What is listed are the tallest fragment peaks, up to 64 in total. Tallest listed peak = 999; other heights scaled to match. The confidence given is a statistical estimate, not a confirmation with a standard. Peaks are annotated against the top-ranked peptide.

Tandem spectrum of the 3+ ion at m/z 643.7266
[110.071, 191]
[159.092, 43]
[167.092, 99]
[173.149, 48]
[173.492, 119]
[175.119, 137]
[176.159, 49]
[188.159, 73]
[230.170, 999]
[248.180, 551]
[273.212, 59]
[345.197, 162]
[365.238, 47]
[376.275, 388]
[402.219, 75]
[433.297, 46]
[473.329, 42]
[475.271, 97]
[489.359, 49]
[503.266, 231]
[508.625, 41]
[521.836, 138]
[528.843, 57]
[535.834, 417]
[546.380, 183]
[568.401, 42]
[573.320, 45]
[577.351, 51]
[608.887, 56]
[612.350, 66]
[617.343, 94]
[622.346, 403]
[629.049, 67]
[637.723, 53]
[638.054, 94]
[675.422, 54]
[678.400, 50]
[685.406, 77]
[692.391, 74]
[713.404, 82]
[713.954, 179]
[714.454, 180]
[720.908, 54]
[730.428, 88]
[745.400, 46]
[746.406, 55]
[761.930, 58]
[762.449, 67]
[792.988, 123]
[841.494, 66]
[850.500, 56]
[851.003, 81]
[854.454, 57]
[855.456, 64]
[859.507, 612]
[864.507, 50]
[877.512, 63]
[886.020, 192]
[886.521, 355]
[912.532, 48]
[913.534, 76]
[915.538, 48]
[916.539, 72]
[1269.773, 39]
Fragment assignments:
| m/z | ion |
|---|---|
| 230.170 | cleaved tag |
| 859.507 | y6 |
| 535.834 | b6(2+) |
| 376.275 | y1 |
| 503.266 | b3 |
| 546.380 | y3 |
| 714.454 | y9(2+) iso1 |
| 713.954 | y9(2+) |
| 345.197 | b1 |
| 792.988 | y11(2+) |
| 475.271 | a3 |
| 638.054 | p-NH3(3+) |
| 713.404 | b5 |
| 685.406 | a5 |
| 402.219 | b2 |
| 692.391 | b9(2+) |
| 762.449 | y5 |
| 841.494 | y6-H2O |
| 608.887 | y7(2+) |
| 720.908 | b10(2+) |
| 675.422 | y4 |
| 637.723 | p-H2O(3+) |
| 489.359 | y2 |
| 568.401 | internal PLK[TMT6plex] |
ID: [TMT6plex]-DGTPLK[TMT6plex]PSEGIK[TMT6plex] (0.99)
Molecular formula: C78[13C]12H152N17[15N]3O25 | Calculated monoisotopic mass: 1928.1551 Da | Error: +1.5 ppm | Backbone bonds with an ion: 10 of 11

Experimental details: The sample is from Sus scrofa domesticus. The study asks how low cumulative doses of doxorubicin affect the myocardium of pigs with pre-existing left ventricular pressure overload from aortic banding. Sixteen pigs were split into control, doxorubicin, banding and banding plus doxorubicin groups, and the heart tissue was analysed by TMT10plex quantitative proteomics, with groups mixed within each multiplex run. Experimental condition: strain: Large White; material: myocardial tissue. Peptides were produced with trypsin as the protease. Acquisition details: instrument Orbitrap Fusion, fragmentation HCD.